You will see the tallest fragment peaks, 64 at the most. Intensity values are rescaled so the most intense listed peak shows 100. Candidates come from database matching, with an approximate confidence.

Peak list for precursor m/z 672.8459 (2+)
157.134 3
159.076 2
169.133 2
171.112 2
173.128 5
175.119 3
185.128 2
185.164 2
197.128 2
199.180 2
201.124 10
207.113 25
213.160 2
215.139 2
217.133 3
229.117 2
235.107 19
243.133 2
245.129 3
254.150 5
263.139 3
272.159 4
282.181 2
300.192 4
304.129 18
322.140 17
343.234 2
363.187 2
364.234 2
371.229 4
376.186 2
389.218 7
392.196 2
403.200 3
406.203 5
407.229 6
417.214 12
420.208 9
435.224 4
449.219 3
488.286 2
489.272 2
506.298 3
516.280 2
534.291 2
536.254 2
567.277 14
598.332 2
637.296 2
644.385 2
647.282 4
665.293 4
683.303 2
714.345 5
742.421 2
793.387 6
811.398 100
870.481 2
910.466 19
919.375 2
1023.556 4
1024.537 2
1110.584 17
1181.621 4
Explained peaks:
363.187  y3+
420.208  y4+
567.277  y5+
714.345  y6+
811.398  y7+
406.203  y7++
910.466  y8+
1023.556  y9+
1110.584  y10+
1181.621  y11+
235.107  b2+
322.140  b3+
435.224  b4+
534.291  b5+
793.387  y7-H2O+
304.129  b3-H2O+
417.214  b4-H2O+
516.280  b5-H2O+
207.113  a2+
407.229  a4+
506.298  a5+
159.076  internal AS
169.133  internal VP-CO
173.128  internal SL-CO
185.164  internal LV-CO
197.128  internal VP
201.124  internal SL
213.160  internal LV
217.133  internal PF-CO
245.129  internal PF
254.150  internal ASL-H2O
272.159  internal ASL
282.181  internal SLV-H2O
300.192  internal SLV
371.229  internal ASLV
392.196  internal PFF
449.219  internal PFFG
536.254  internal PFFGS
665.293  internal PFFGSE
Shortlist:
  YASLVPFFGSEK (confidence 99%)
Modified residues: none; Calculated monoisotopic mass: 1343.6762 Da; Cleavages seen: 9 of 11; Source protein: Ferredoxin oxidoreductase gamma subunit (forG2, O67231); Residues: 33-44

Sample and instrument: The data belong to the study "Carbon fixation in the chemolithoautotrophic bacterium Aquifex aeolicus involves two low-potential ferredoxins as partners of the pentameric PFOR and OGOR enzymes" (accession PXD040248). The sample under study is from Aquifex aeolicus. Recorded for this sample: strain: VF5; material: cells; medium: SME mineral medium with thiosulfate under H2/CO2; time: late exponential phase; extract: total protein extract (5% SDS), S-Trap digestion. The peptides come from proteins digested with trypsin. Run on Q Exactive, fragmented with HCD.